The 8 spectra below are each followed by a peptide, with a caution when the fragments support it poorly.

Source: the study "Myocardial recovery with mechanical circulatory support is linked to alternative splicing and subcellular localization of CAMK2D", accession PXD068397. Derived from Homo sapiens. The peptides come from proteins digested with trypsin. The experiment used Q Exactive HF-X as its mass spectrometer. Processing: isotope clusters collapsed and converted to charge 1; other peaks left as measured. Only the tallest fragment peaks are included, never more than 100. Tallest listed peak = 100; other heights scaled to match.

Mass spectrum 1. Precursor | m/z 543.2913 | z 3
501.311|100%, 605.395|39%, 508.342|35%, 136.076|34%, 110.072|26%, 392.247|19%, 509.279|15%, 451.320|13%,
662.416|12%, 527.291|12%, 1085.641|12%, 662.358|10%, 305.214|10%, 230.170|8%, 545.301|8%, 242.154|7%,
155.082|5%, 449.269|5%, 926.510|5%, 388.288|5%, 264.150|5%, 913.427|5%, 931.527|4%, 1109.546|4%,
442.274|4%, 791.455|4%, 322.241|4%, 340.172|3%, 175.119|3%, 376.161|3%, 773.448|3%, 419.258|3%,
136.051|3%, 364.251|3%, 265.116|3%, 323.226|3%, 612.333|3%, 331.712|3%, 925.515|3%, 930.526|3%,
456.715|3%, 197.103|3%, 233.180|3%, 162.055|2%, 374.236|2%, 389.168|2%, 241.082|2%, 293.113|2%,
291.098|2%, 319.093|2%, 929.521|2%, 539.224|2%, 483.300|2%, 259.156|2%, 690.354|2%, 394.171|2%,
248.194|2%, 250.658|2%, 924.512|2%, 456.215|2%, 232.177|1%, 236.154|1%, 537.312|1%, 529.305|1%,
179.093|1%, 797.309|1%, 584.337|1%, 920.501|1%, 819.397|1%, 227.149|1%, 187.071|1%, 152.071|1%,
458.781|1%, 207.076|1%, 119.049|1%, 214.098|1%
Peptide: (+304.21)-SH(+15.99)YEEGPGK(+304.21)
Probability: 0.75
Interpreted peaks: [(110.07, "imm(H)"), (136.08, "imm(Y)"), (155.08, "int GP"), (187.07, "int EG"), (264.15, "b2-H2O++"), (265.12, "int YE-CO"), (293.11, "int YE"), (305.21, "whole tag"), (331.71, "y4++"), (364.25, "a1"), (392.25, "b1"), (451.32, "y1"), (508.34, "y2"), (527.29, "b2-H2O"), (545.30, "b2"), (605.40, "y3"), (662.42, "y4"), (690.35, "b3-H2O"), (773.45, "y5-H2O"), (791.46, "y5"), (819.40, "b4-H2O"), (920.50, "y6")]

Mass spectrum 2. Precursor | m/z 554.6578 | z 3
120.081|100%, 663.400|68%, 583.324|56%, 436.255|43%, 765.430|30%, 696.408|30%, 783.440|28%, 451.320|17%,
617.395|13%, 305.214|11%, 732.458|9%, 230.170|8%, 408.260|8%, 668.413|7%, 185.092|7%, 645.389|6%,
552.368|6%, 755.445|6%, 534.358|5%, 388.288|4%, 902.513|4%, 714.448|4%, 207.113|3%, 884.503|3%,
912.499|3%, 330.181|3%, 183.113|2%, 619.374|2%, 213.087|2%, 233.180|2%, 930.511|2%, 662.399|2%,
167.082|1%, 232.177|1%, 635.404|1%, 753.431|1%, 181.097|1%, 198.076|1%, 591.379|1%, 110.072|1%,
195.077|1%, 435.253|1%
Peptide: not identified

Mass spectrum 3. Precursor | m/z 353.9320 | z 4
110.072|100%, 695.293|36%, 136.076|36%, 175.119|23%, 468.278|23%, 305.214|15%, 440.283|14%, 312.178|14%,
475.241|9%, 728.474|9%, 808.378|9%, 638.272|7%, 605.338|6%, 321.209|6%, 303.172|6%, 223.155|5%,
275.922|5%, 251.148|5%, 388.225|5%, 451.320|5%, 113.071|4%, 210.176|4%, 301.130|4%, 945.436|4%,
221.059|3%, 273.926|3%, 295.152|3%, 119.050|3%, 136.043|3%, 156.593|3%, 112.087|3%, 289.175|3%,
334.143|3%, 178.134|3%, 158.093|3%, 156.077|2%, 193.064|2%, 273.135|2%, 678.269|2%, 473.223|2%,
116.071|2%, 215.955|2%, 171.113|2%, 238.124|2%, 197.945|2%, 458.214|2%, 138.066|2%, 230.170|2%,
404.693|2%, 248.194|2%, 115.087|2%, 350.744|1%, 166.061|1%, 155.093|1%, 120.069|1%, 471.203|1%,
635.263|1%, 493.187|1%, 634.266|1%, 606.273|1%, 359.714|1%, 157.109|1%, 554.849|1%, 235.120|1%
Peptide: (+304.21)-YHLGM(+31.99)YHR
Probability: 0.90
PTMs: a TMTpro tag on the N-terminus and dioxidation on M5; Mass error: -0.2 ppm; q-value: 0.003; Source protein: 2-oxoglutarate dehydrogenase complex component E1 (OGDH, Q02218); Position in protein: 349-356
Interpreted peaks: [(110.07, "imm(H)"), (112.09, "imm(R-NH3)"), (136.08, "imm(Y)"), (156.59, "y2++"), (157.11, "y1-H2O"), (158.09, "y1-NH3"), (171.11, "int LG"), (175.12, "y1"), (193.06, "int GM(+31.99)-CO"), (221.06, "int GM(+31.99)"), (238.12, "y3++"), (273.14, "int YH-CO"), (295.15, "y2-NH3"), (301.13, "int YH"), (303.17, "b2++"), (305.21, "whole tag"), (312.18, "y2"), (334.14, "int LGM(+31.99)"), (359.71, "b3++"), (388.23, "b4++"), (404.69, "y6++"), (440.28, "a1"), (458.21, "y3-NH3"), (468.28, "b1"), (471.20, "int HLGM(+31.99)"), (473.22, "y7++"), (475.24, "y3"), (605.34, "b2"), (638.27, "y4"), (678.27, "y5-NH3"), (695.29, "y5"), (808.38, "y6"), (945.44, "y7")]

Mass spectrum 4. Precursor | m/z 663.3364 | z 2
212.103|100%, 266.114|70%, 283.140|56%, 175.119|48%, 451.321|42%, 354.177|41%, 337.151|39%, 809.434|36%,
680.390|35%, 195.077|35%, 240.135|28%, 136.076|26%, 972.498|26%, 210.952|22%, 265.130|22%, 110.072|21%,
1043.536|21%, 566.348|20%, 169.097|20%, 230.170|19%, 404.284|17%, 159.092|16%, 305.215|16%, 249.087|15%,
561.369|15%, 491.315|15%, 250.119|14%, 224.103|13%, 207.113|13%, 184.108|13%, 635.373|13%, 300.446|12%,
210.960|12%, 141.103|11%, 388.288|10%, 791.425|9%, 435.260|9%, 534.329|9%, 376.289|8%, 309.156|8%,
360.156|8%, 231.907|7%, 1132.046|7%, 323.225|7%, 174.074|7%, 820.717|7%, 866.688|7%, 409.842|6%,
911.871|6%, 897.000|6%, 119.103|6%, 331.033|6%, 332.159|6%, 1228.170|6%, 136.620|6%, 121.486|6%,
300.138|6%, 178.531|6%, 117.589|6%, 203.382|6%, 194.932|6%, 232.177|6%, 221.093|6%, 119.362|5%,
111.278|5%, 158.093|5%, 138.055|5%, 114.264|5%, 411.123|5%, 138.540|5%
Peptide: NPAAYENDK(+304.21)
Probability: 0.99
PTMs: a TMTpro tag on K9; Mass error: -0.1 ppm; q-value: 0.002; Source protein: Cytochrome b-c1 complex subunit 8 (UQCRQ, O14949); Position in protein: 74-82
Interpreted peaks: [(136.08, "imm(Y)"), (141.10, "int PA-CO"), (169.10, "int PA"), (184.11, "a2"), (195.08, "b2-NH3"), (212.10, "b2"), (240.14, "int PAA"), (265.13, "b3-H2O"), (266.11, "b3-NH3"), (283.14, "b3"), (305.22, "whole tag"), (337.15, "b4-NH3"), (354.18, "b4"), (451.32, "y1"), (566.35, "y2"), (680.39, "y3"), (791.43, "y4-H2O"), (809.43, "y4"), (972.50, "y5"), (1043.54, "y6")]

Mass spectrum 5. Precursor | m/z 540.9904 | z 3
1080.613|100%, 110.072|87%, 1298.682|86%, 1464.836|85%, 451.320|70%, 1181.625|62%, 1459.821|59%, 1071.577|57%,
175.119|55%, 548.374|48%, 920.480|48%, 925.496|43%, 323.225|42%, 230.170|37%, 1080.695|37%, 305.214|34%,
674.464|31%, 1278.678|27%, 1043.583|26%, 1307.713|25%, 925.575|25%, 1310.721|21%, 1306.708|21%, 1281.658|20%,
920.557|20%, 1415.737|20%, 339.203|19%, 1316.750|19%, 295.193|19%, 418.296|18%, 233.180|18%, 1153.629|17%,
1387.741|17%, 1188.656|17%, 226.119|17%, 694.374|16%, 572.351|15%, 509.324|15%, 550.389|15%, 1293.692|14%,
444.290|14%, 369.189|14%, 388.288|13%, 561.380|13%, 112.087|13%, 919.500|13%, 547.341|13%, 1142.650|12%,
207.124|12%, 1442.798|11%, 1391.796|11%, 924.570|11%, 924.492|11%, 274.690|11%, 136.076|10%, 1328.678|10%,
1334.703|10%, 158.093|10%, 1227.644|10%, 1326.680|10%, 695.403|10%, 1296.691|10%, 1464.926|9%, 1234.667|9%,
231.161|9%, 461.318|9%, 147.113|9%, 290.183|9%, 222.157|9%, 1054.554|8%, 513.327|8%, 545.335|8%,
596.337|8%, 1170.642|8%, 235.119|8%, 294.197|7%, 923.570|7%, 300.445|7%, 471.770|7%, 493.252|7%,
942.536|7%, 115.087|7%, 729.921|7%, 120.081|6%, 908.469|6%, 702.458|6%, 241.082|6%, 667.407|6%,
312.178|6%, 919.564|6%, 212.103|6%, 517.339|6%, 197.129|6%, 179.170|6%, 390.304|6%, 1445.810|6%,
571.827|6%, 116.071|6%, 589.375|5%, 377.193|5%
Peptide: (+304.21)-RQLE(-18.01)EEVK(+304.21)
Probability: 0.45
Not ruled out: (+304.21)-RQLEE(-18.01)EVK(+304.21) 0.45
Too few site-determining ions to place the modification firmly.
Source protein: Myosin-7 (MYH7, P12883); Position in protein: 1317-1324
Interpreted peaks (best match): [(112.09, "imm(R-NH3)"), (231.16, "b1++"), (295.19, "b2++"), (305.21, "whole tag"), (451.32, "y1"), (461.32, "b1"), (471.77, "b5++"), (550.39, "y2"), (561.38, "a2"), (571.83, "y7-H2O++"), (572.35, "b2-NH3"), (589.38, "b2"), (674.46, "a3"), (702.46, "b3"), (919.50, "y5"), (925.50, "b5-NH3"), (942.54, "b5"), (1043.58, "a6"), (1054.55, "b6-NH3"), (1071.58, "b6"), (1142.65, "y7-H2O"), (1153.63, "b7-NH3"), (1170.64, "b7")]

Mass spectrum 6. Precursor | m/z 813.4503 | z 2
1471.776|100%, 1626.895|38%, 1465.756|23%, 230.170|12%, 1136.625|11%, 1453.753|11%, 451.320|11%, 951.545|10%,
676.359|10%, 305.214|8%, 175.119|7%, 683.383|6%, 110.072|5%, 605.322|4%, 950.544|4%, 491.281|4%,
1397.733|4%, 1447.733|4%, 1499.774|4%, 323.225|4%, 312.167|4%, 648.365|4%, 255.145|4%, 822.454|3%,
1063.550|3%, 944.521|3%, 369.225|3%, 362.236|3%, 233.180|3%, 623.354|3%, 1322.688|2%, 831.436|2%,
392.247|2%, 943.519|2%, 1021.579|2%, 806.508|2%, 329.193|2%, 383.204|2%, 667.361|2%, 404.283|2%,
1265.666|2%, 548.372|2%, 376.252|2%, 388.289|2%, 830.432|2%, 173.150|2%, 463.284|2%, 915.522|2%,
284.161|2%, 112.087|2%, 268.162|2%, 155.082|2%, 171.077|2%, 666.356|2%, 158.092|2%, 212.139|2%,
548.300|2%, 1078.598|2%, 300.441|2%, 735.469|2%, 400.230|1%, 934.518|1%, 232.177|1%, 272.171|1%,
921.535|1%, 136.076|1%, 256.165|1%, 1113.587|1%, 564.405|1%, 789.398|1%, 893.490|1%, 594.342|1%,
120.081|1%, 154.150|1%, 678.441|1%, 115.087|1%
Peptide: (+304.21)-GEGGAPGLP(+15.99)GIAGPR
Probability: 0.75
Interpreted peaks: [(112.09, "imm(R-NH3)"), (158.09, "y1-NH3"), (175.12, "y1"), (255.15, "y2-NH3"), (272.17, "y2"), (305.21, "whole tag"), (312.17, "y3-NH3"), (329.19, "y3"), (362.24, "b1"), (383.20, "y4-NH3"), (400.23, "y4"), (463.28, "a2"), (491.28, "b2"), (548.30, "b3"), (605.32, "b4"), (648.37, "a5"), (666.36, "y7-NH3"), (676.36, "b5"), (683.38, "y7"), (830.43, "b7"), (915.52, "a8"), (943.52, "b8"), (950.54, "y10"), (1021.58, "y11"), (1078.60, "y12"), (1113.59, "b10")]

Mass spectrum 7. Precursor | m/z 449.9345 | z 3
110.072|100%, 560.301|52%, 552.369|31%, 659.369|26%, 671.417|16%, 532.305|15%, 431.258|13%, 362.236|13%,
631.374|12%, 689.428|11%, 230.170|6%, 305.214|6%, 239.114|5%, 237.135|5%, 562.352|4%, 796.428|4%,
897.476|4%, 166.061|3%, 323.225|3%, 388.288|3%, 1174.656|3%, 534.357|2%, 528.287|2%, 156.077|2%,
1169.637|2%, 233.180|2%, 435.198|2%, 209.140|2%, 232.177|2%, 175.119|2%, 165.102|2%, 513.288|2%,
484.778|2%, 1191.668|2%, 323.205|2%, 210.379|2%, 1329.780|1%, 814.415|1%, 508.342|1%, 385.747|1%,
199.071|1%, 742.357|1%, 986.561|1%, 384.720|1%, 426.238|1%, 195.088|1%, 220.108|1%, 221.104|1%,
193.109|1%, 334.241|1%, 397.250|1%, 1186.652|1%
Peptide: (+304.21)-GS(-18.01)EVHTK(+304.21)
Probability: 0.80
Not ruled out: (+304.21)-GSE(-18.01)VHTK(+304.21) 0.10
Too few site-determining ions to place the modification firmly.
Source protein: Desmin (DES, P17661); Position in protein: 437-443
Interpreted peaks (best match): [(110.07, "imm(H)"), (199.07, "int S(-18.01)E"), (209.14, "int VH-CO"), (221.10, "int HT-H2O"), (237.14, "int VH"), (239.11, "int HT"), (305.21, "whole tag"), (334.24, "a1"), (362.24, "b1"), (385.75, "y4-H2O++"), (431.26, "b2"), (435.20, "int S(-18.01)EVH"), (484.78, "y6-H2O++"), (532.31, "a3"), (534.36, "y2-H2O"), (552.37, "y2"), (560.30, "b3"), (631.37, "a4"), (659.37, "b4"), (671.42, "y3-H2O"), (689.43, "y3"), (796.43, "b5"), (897.48, "b6"), (986.56, "y6")]

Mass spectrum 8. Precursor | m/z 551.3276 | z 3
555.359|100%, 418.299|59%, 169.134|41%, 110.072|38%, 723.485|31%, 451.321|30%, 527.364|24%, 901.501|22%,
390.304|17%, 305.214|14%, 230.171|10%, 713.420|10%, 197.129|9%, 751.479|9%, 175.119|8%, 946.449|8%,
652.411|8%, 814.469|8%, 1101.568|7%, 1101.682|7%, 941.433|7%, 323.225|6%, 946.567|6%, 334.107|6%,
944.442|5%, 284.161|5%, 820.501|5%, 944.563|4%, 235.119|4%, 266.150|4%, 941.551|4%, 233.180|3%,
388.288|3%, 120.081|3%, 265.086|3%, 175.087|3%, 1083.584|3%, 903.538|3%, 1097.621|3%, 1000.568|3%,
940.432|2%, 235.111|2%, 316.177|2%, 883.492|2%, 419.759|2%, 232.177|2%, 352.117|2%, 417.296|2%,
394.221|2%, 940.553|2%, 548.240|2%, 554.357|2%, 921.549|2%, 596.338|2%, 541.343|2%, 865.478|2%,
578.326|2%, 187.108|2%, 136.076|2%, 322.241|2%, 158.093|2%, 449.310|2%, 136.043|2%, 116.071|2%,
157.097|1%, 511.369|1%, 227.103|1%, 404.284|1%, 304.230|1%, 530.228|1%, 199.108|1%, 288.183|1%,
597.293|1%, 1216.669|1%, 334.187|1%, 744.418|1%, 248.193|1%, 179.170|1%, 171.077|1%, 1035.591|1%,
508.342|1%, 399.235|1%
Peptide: (+304.21)-IHPVSTM(+31.99)VK(+304.21)
Probability: 0.90
PTMs: a TMTpro tag on the N-terminus, dioxidation on M7 and a TMTpro tag on K9; Mass error: -0.9 ppm; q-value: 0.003; Source protein: L-lactate dehydrogenase B chain (LDHB, P07195); Position in protein: 271-279
Interpreted peaks: [(110.07, "imm(H)"), (169.13, "int PV-CO"), (187.11, "int VS"), (197.13, "int PV"), (235.12, "int HP"), (265.09, "int TM(+31.99)"), (266.15, "int PVS-H2O"), (284.16, "int PVS"), (305.21, "whole tag"), (334.11, "int STM(+31.99)-H2O"), (334.19, "int HPV"), (352.12, "int STM(+31.99)"), (390.30, "a1"), (418.30, "b1"), (419.76, "b5++"), (451.32, "y1"), (527.36, "a2"), (548.24, "int PVSTM(+31.99)"), (555.36, "b2"), (652.41, "b3"), (713.42, "y3"), (723.49, "a4"), (751.48, "b4"), (814.47, "y4"), (820.50, "b5-H2O"), (883.49, "y5-H2O"), (901.50, "y5"), (921.55, "b6-H2O"), (1000.57, "y6"), (1097.62, "y7"), (1216.67, "y8-H2O")]